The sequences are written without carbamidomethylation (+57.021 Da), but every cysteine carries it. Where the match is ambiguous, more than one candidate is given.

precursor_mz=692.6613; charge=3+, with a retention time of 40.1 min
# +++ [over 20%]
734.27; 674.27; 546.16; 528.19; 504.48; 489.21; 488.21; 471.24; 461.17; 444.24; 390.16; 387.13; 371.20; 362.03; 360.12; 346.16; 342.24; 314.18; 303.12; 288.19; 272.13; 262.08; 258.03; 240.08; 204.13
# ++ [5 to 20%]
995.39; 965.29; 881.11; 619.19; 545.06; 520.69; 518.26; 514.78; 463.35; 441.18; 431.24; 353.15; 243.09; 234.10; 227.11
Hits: {"EQLIQVSGPENFDDSNAGR": 0.90}
Precursor error: +3.1 ppm
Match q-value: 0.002
Source protein: Glycolate oxidase subunit GlcD (glcD, P94535)
Protein's organism: Bacillus subtilis
Precursor neutral mass: 2074.962 Da
Stretches of unproven order: E1-Q2, I4-E10, D14-N16, A17-R19
What each peak is: y3 (303.12), y6 (619.19), y7 (734.27), y8++ (441.18), y9 (995.39), b2 (258.03), b3 (371.20), b2-H2O (240.08), b3-H2O (353.15)

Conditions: Organism(s): Bacillus subtilis subsp. subtilis NCIB 3610 = ATCC 6051 = DSM 10. Sample conditions: strain: NCIB 3610; material: pellicle biofilm cells; time: 32 h. Proteolysis: trypsin. Fragmentation technique: HCD. Fragment m/z values are accurate only to about 0.5.